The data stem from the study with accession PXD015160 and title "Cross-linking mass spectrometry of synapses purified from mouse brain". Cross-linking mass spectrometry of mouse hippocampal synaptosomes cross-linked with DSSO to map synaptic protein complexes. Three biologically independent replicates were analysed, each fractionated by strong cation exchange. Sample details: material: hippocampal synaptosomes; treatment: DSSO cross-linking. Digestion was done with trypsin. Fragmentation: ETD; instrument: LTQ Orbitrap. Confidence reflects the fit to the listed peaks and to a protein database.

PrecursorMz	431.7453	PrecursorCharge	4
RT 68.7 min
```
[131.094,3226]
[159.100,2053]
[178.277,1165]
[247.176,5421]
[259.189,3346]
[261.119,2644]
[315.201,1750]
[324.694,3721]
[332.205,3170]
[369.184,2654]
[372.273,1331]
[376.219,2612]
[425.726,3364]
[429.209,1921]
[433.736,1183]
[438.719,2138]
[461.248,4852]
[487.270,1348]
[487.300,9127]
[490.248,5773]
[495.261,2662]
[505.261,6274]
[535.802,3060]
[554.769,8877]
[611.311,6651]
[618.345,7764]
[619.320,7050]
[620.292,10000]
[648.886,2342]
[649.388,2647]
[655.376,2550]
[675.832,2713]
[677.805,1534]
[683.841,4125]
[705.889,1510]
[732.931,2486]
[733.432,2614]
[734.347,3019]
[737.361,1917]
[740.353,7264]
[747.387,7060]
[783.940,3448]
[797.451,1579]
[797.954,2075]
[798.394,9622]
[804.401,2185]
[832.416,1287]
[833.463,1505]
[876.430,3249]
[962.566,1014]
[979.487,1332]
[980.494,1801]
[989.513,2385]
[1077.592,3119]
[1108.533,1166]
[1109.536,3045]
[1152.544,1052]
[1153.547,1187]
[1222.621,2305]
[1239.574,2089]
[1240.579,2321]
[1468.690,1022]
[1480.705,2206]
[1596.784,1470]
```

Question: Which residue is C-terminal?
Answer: R, that is, arginine.

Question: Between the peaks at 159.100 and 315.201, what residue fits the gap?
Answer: Here the gap is 156.101, a match for arginine (R) with its residue mass of 156.101.

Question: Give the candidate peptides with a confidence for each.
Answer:
#1 NEAPLILPPDHPVRR - 99%

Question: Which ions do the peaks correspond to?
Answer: {"z5²⁺": 324.694, "c14²⁺": 783.940, "c10": 1077.592, "z9²⁺": 535.802, "z5+H": 649.388, "c2": 261.119, "z13²⁺+i": 733.432, "c6": 655.376, "z13²⁺": 732.931, "z11²⁺": 648.886, "z14²⁺+i": 797.954, "z1": 159.100, "c4": 429.209, "z2": 315.201, "z14²⁺": 797.451, "c13²⁺": 705.889, "c9": 962.566}

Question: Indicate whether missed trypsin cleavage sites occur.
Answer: Yes; the enzyme missed 1, after R14.

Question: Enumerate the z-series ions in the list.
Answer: z1, z2, z5, z9, z11, z13 and z14.